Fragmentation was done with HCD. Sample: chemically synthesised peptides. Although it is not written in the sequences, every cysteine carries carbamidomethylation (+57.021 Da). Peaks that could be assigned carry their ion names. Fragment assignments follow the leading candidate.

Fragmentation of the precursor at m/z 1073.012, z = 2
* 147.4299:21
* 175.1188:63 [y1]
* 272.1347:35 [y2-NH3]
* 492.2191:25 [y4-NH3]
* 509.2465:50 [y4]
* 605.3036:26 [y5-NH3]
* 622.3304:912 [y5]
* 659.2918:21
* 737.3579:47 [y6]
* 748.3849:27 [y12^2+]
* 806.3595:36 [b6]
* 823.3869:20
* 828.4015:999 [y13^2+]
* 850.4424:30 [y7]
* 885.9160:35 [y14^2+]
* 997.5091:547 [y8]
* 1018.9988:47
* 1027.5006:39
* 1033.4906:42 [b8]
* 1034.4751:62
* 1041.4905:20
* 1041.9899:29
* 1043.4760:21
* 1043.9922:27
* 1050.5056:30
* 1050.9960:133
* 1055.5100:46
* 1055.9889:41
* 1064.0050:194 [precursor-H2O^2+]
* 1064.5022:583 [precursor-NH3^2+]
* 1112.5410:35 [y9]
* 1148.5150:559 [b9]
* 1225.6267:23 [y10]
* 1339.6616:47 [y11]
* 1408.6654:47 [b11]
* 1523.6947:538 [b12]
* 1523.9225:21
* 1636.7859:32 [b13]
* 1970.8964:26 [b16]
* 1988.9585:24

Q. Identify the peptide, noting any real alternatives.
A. VFQDCRNLDFLDLGYNR [0.99]

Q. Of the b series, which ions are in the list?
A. b6, b8, b9, b11, b12, b13 and b16.